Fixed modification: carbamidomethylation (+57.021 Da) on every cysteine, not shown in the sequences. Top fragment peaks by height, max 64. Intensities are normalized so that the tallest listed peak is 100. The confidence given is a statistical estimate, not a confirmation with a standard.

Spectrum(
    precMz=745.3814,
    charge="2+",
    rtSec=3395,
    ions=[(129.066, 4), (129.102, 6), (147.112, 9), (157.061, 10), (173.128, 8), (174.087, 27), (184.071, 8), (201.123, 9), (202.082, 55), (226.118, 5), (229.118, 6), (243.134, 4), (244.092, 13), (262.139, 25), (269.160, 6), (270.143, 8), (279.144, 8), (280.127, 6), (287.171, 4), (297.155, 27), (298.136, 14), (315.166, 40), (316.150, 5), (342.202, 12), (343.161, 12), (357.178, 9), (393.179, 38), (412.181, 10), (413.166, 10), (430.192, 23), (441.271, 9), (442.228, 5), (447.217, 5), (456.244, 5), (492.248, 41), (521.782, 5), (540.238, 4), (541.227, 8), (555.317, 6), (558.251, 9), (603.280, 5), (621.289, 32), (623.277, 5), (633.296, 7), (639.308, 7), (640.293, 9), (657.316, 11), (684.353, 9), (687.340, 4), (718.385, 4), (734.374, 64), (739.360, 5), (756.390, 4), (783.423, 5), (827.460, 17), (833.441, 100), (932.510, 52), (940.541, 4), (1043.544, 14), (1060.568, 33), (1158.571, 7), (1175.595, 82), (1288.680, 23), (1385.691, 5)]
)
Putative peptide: NSLDQVVLEVMDK (99%)
Mods: none; Monoisotopic mass: 1488.7494 Da; Mass error: -0.8 ppm; Bonds covered: 11 of 12; Protein's organism: Homo sapiens; Order not shown by the fragments: N1-S2
Peak identities: 147.112 y1+ +K; 262.139 y2+ +D; 393.179 y3+ +M; 492.248 y4+ +V; 621.289 y5+ +E; 734.374 y6+ +L; 833.441 y7+ +V; 932.510 y8+ +V; 1060.568 y9+ +Q; 1175.595 y10+ +D; 1288.680 y11+ +L; 202.082 b2+ +NS; 315.166 b3+ +L; 430.192 b4+ +D; 558.251 b5+ +Q; 657.316 b6+ +V; 756.390 b7+ +V; 129.102 y1-H2O+; 603.280 y5-H2O+; 1043.544 y9-NH3+; 521.782 y9-H2O++; 1158.571 y10-NH3+; 184.071 b2-H2O+; 297.155 b3-H2O+; 298.136 b3-NH3+; 412.181 b4-H2O+; 413.166 b4-NH3+; 540.238 b5-H2O+; 541.227 b5-NH3+; 639.308 b6-H2O+; 640.293 b6-NH3+; 739.360 b7-NH3+; 174.087 a2+; 287.171 a3+; 173.128 internal SL-CO; 201.123 internal SL; 229.118 internal LD; 243.134 internal LE; 244.092 internal DQ; 316.150 internal SLD; 342.202 internal VLE; 343.161 internal DQV; 357.178 internal LDQ; 441.271 internal VVLE; 442.228 internal DQVV; 456.244 internal LDQV

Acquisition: Organism of origin: Homo sapiens. Proteins were proteolysed with trypsin. How were the ions fragmented? By HCD.